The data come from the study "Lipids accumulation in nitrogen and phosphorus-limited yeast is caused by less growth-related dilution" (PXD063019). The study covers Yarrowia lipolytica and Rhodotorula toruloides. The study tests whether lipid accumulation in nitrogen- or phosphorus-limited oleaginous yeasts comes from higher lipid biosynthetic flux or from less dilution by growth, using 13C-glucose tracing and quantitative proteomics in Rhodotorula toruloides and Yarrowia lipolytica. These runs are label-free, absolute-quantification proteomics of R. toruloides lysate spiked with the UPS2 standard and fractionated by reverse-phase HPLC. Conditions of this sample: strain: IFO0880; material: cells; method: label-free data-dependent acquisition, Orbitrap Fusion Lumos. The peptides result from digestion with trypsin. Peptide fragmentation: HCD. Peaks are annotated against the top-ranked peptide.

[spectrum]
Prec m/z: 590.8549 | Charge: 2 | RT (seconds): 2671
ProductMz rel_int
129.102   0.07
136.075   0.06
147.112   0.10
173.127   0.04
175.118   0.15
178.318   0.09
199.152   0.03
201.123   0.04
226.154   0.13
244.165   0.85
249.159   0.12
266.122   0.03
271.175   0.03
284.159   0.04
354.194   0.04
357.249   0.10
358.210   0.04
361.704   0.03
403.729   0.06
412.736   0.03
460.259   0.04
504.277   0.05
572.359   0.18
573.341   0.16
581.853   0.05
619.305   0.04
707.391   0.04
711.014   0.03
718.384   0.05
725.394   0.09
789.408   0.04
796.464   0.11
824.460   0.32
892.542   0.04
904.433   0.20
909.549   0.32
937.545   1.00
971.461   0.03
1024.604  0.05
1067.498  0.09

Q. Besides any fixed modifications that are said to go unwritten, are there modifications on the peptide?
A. None.

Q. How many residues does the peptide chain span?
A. The peptide is 11 residues long.

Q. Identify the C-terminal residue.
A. Lysine, written K.

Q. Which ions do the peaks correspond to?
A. {"y(1)-H2O": 129.102, "y(1)": 147.112, "int SL-CO": 173.127, "int SL": 201.123, "y(2)-H2O": 226.154, "y(2)": 244.165, "b(7)-H2O^2+": 354.194, "y(3)": 357.249, "b(8)-H2O^2+": 403.729, "b(8)^2+": 412.736, "precursor-H2O^2+": 581.853, "b(7)": 725.394, "a(8)": 796.464, "b(8)": 824.460, "y(9)-H2O": 909.549, "b(9)": 937.545, "y(10)": 1024.604}

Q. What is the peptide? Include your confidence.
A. RPSLPSSVLPK (confident, 99%)
Further peaks fit a co-eluting peptide: IYDAVDESIR, 2+, precursor 590.79. Ions: y(1) 175.118, y(4) 504.277, y(5) 619.305, y(7) 789.408, y(8) 904.433, y(9) 1067.498